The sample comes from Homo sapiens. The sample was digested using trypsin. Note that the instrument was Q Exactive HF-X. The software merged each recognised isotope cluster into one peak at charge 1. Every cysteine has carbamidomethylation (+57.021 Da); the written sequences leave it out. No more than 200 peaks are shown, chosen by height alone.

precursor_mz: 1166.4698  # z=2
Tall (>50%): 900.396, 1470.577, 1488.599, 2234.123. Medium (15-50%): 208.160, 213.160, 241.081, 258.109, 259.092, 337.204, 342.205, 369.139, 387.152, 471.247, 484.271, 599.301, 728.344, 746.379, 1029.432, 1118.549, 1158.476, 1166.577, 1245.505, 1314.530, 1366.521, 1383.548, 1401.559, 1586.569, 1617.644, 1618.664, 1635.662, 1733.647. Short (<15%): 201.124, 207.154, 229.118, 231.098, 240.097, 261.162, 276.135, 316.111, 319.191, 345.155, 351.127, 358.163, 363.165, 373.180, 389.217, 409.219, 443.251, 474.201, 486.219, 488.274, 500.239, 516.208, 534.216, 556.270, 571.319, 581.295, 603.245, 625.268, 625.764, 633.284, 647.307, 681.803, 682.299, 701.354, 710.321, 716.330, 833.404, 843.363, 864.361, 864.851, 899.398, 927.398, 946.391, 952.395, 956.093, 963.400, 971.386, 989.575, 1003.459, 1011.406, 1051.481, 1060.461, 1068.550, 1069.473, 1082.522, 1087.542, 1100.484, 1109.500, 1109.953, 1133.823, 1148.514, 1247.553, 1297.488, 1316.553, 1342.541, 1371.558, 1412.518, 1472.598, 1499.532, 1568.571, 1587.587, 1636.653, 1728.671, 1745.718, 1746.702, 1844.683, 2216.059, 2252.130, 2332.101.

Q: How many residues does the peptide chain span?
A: 20 residues in total.

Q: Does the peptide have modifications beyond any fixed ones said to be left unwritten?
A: Yes. To report: phosphorylation on S9 and a SILAC label on K20.

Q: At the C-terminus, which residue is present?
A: It is lysine (K).

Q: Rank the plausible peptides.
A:
- LVEEQFSSS[Phospho]SEEGDEDFEGK[Label:2H(4)] [95%]

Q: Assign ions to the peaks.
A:
201.124 → int(VE-CO)
208.160 → y(2)+
213.160 → b(2)+
229.118 → int(VE)
231.098 → int(EE-CO)
240.097 → int(EQ-H2O)
241.081 → int(EE-H2O)
258.109 → int(EQ)
259.092 → int(EE)
276.135 → int(QF)
319.191 → y(3)-H2O+
337.204 → y(3)+
342.205 → b(3)+
345.155 → int(QFS-H2O)
358.163 → int(VEE)
363.165 → int(QFS)
369.139 → int(EEQ-H2O)
387.152 → int(EEQ)
443.251 → a(4)+
471.247 → b(4)+
484.271 → y(4)+
486.219 → int(VEEQ)
534.216 → int(EEQF)
581.295 → b(5)-H2O+
599.301 → b(5)+
710.321 → y(6)-H2O+
728.344 → y(6)+
746.379 → b(6)+
833.404 → b(7)+
843.363 → y(7)+
900.396 → y(8)+
1011.406 → y(9)-H2O+
1029.432 → y(9)+
1158.476 → y(10)+
1245.505 → y(11)+
1314.530 → y(12)-H3PO4+
1401.559 → y(13)-H3PO4+
1412.518 → y(12)+
1488.599 → y(14)-H3PO4+
1499.532 → y(13)+
1568.571 → y(14)-H2O+
1586.569 → y(14)+
1635.662 → b(15)-H3PO4+
1636.653 → b(15)-H3PO4+ 13C
1733.647 → b(15)+
1844.683 → y(16)-NH3+

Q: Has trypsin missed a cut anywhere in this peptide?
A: No missed sites.

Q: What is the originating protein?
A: NF-X1-type zinc finger protein NFXL1 (NFXL1, Q6ZNB6), residues 100 to 119.

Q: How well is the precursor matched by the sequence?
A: The computed m/z is 1166.4699; the error is therefore -0.1 ppm.